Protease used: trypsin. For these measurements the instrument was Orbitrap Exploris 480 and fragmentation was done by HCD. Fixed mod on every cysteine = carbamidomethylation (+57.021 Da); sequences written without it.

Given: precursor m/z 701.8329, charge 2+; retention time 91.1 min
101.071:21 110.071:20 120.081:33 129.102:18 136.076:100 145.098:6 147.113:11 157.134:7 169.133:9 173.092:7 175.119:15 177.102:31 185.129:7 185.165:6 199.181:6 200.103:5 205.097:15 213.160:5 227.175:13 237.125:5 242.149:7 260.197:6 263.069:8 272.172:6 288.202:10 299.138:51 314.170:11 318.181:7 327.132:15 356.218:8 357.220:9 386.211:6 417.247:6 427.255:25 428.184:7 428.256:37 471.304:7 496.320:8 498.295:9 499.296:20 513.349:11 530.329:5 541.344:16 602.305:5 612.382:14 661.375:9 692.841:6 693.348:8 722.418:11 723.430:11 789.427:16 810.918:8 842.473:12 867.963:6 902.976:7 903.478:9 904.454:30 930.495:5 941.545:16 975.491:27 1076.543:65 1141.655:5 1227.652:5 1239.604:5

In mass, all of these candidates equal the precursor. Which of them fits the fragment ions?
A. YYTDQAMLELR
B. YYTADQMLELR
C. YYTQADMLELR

B; YYTADQMLELR.

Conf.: highly likely, 90%
Peak identities:
- 136.076: immonium Y
- 1076.543: y9
- 299.138: a2
- 904.454: y7
- 975.491: y8
- 101.071: immonium Q
- 789.427: y6
- 175.119: y1
- 327.132: b2
- 288.202: y2
- 661.375: y5
- 693.348: precursor-H2O 2+ 13C
- 356.218: internal LEL
- 173.092: internal TA
- 428.184: b3
- 386.211: y6-H2O 2+
- 692.841: precursor-H2O 2+
- 417.247: y3
- 145.098: internal TA-CO
- 530.329: y4
- 1239.604: y10